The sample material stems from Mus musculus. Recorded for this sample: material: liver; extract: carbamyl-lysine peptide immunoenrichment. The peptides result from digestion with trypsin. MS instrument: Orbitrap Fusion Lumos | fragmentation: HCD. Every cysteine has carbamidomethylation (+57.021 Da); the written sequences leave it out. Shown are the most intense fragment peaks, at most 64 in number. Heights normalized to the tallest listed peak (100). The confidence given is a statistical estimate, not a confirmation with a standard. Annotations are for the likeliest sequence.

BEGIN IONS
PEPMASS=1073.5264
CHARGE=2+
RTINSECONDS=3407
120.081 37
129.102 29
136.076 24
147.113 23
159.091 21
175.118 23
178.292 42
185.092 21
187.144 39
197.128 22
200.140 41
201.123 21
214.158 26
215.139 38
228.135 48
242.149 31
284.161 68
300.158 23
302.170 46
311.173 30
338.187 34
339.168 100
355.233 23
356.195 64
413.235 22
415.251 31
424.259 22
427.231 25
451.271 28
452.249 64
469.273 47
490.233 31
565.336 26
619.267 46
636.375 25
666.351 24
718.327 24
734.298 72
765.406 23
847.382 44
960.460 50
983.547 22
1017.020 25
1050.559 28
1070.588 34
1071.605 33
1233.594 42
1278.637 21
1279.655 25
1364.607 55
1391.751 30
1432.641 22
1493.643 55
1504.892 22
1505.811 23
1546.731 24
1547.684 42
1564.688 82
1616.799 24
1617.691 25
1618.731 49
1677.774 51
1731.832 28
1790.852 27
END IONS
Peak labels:
  147.113 y1
  490.233 y4
  619.267 y5
  734.298 y6
  847.382 y7
  960.460 y8
  1233.594 y10
  1364.607 y11
  1493.643 y12
  1564.688 y13
  1677.774 y14
  1790.852 y15
  228.135 b2
  356.195 b3
  469.273 b4
  129.102 y1-H2O
  1547.684 y13-NH3
  338.187 b3-H2O
  339.168 b3-NH3
  451.271 b4-H2O
  452.249 b4-NH3
  565.336 b5-NH3
  636.375 b6-NH3
  765.406 b7-NH3
  200.140 a2
  242.149 QL internal
  355.233 QLL internal
Possible identities:
- QVQLLAEMCILIDENDNK (99%)
Chemical formula: C90H152N24O32S2
Calculated mass: 2145.0446 Da
Share of listed intensity explained: 53%
Backbone bonds with an ion: 13 of 17
Source protein: Isopentenyl-diphosphate Delta-isomerase 1 (Idi1, P58044)
Residues: 13-30
Measured neutral mass: 2145.038 Da